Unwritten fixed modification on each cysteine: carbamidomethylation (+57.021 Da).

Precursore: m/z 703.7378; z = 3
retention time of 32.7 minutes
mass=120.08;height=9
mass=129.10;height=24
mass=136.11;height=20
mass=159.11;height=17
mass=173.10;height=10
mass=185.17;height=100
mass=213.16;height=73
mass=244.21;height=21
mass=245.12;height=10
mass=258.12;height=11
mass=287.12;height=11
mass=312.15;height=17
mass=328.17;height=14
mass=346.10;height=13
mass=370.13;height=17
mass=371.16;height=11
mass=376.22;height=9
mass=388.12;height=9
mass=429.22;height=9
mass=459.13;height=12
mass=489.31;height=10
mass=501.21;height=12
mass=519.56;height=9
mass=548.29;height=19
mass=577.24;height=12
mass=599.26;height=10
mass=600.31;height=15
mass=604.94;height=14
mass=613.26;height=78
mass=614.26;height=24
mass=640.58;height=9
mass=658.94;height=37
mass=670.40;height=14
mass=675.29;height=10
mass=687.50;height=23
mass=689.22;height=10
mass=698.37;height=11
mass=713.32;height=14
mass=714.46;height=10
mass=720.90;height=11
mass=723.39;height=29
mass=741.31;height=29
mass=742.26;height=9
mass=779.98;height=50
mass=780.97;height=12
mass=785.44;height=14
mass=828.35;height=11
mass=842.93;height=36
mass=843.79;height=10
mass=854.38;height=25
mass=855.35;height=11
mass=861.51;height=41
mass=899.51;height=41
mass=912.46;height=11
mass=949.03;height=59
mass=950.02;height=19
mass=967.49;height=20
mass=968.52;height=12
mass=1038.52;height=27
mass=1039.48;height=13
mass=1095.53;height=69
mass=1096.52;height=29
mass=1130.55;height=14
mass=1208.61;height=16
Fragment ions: 244.21: y(2)+ +PK, 501.21: y(4)+ +TR, 600.31: y(5)+ +V, 713.32: y(6)+ +L, 828.35: y(7)+ +D, 1038.52: y(9)+ +PL, 1095.53: y(10)+ +G, 548.29: y(10)++, 1208.61: y(11)+ +I, 604.94: y(11)++, 670.40: y(12)++ +M, 720.90: y(13)++ +T, 785.44: y(14)++ +E, 842.93: y(15)++ +D, 899.51: y(16)++ +L, 949.03: y(17)++ +V, 213.16: b(2)+ +VI, 312.15: b(3)+ +V, 129.10: y(1)-H2O+, 185.17: a(2)+, 1039.48: y(9)+ iso1, 1096.52: y(10)+ iso1
Hits:
  VIVLDETMIGPLDLVTRPK, very high
Error: +0.0 ppm | Share of listed intensity explained: 47% | Source protein: Vacuolar protein sorting-associated protein 33A (car, Q9Y1I2) | Protein's organism: Drosophila melanogaster | Measured neutral mass: 2108.192 Da

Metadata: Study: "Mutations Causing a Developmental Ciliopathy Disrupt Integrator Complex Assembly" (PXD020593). Species listed for the study: Drosophila melanogaster and Homo sapiens. Conditions of this sample: strain: S2. The enzyme used for digestion was trypsin. Run on Orbitrap Fusion. Fragment m/z values are accurate only to about 0.5.